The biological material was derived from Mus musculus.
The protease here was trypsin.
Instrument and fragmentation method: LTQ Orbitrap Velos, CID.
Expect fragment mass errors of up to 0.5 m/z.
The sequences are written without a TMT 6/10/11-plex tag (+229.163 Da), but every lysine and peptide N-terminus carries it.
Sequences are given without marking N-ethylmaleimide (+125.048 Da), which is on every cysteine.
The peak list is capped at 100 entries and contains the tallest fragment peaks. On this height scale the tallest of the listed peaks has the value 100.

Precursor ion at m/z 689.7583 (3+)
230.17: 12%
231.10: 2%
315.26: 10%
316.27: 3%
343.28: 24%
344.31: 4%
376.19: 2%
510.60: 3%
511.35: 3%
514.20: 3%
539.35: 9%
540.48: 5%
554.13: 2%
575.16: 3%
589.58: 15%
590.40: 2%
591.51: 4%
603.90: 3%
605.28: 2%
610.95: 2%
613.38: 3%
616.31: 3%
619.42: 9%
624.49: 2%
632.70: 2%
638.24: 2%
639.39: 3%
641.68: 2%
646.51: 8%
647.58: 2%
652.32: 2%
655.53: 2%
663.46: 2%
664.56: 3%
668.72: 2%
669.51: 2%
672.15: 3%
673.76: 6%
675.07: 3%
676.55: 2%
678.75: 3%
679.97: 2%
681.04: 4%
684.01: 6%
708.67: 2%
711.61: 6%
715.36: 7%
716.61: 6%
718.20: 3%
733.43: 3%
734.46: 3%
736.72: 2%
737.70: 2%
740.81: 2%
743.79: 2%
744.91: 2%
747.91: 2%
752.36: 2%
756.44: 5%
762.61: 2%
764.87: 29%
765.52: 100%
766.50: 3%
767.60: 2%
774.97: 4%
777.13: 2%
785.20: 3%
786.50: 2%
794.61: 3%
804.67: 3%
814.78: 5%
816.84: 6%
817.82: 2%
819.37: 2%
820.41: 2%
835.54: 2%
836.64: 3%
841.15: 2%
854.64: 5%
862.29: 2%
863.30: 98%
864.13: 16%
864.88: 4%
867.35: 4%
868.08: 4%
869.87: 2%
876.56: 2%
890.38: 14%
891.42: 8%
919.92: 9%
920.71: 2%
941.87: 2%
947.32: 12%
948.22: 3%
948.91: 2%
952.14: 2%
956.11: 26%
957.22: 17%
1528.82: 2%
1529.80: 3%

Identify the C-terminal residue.
Arginine (R).

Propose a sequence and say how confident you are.
LPVPPSKPFPLFNR - 99%

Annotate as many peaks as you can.
m/z 646.51: y5+
m/z 624.49: y8++
m/z 764.87: y11++
m/z 814.78: y12++
m/z 863.30: y13++
m/z 343.28: b1+
m/z 539.35: b3+
m/z 733.43: b5+
m/z 589.58: b7++
m/z 711.61: b9++
m/z 947.32: b13++
m/z 619.42: b4-NH3+
m/z 315.26: a1+
m/z 890.38: y7+ or b12++
m/z 647.58: y5+ isotope

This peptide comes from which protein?
Choline transporter-like protein 3 (Slc44a3, Q921V7), residues 168 to 181.

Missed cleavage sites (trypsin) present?
No site was missed.

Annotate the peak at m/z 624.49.
Identity of m/z 624.49: y8++ - the last 8 residues (KPFPLFNR), charge 2+.